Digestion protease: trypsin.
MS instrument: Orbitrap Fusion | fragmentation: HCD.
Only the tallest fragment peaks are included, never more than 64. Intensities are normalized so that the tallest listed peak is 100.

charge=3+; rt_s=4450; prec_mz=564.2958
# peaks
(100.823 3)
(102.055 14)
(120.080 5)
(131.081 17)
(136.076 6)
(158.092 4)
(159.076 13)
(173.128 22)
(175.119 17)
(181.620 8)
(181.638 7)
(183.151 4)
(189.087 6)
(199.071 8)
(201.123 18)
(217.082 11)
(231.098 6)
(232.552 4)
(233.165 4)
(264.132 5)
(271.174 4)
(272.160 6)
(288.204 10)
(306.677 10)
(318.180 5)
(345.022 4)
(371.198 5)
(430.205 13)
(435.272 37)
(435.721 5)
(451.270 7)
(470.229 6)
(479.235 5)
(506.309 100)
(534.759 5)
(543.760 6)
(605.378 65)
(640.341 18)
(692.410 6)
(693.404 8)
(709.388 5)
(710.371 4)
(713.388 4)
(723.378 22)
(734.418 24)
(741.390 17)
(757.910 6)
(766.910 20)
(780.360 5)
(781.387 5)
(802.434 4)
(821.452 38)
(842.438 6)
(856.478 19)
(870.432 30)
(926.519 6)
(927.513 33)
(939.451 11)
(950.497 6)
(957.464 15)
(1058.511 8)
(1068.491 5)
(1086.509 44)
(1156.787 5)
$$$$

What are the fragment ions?
| m/z | ion |
|---|---|
| 175.119 | y1+ +R |
| 288.204 | y2+ +L |
| 435.272 | y3+ +F |
| 506.309 | y4+ +A |
| 605.378 | y5+ +V |
| 734.418 | y6+ +E |
| 821.452 | y7+ +S |
| 950.497 | y8+ +E |
| 709.388 | y12++ |
| 766.910 | y13++ +D |
| 802.434 | y14++ +A |
| 159.076 | b2+ +SA |
| 430.205 | b4+ +DR |
| 264.132 | b5++ +P |
| 640.341 | b6+ +L |
| 741.390 | b7+ +T |
| 371.198 | b7++ |
| 870.432 | b8+ +E |
| 435.721 | b8++ |
| 957.464 | b9+ +S |
| 479.235 | b9++ |
| 1086.509 | b10+ +E |
| 543.760 | b10++ |
| 158.092 | y1-NH3+ |
| 271.174 | y2-NH3+ |
| 757.910 | y13-H2O++ |
| 723.378 | b7-H2O+ |
| 939.451 | b9-H2O+ |
| 470.229 | b9-H2O++ |
| 1068.491 | b10-H2O+ |
| 131.081 | a2+ |
| 842.438 | a8+ |
| 1058.511 | a10+ |
| 189.087 | internal ES-CO |
| 199.071 | internal ES-H2O |
| 217.082 | internal ES |
| 231.098 | internal TE |
| 318.180 | internal VAF |
| 102.055 | imm E |
| 120.080 | imm F |

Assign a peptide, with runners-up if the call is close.
SADRPLTESEVAFLR
Certainty: 99%
Other contenders: none found

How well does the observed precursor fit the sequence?
The calculated m/z equals 564.2968; accordingly, the error equals -1.8 ppm.

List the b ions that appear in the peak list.
b2, b4, b5, b6, b7, b8, b9 and b10.